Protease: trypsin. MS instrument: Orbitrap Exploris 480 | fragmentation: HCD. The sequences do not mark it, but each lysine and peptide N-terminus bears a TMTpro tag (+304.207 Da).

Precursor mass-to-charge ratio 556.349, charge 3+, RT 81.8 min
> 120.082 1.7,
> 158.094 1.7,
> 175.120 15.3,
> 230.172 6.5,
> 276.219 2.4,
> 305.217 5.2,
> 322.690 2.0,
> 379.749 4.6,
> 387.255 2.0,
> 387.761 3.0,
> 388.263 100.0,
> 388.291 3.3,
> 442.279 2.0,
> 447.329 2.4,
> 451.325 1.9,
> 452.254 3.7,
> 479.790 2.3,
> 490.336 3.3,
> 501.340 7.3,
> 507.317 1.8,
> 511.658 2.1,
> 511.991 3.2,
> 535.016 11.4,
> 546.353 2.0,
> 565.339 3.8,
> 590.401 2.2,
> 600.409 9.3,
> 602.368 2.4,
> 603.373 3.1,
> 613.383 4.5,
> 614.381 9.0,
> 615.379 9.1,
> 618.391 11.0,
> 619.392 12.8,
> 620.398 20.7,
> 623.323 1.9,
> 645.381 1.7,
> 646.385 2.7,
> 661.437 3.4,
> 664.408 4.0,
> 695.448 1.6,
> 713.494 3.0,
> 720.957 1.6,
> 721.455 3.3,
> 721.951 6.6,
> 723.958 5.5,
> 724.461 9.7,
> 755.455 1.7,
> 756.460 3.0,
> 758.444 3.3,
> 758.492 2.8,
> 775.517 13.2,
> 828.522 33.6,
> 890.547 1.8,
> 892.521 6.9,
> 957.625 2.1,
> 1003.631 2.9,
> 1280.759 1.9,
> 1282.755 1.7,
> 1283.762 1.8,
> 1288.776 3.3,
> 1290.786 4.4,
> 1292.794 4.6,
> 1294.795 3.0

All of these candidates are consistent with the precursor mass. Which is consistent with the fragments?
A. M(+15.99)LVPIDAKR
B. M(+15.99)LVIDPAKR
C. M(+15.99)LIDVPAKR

B fits best.

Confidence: almost certain
Fragment assignments: y_1-NH3 (158.09), y_1 (175.12), tag ion (305.22), y_4-NH3 2+ (379.75), y_4 2+ (388.26), b_1 (452.25), b_2-CH4SO (501.34), precursor-CH4SO 3+ (535.02), b_2 (565.34), y_2-NH3 (590.40), b_3-CH4SO (600.41), y_3-NH3 (661.44), b_3 (664.41), b_4-CH4SO (713.49), y_4-NH3 (758.49), y_4 (775.52), b_5-CH4SO (828.52), y_5 (890.55), b_5 (892.52), y_6 (1003.63)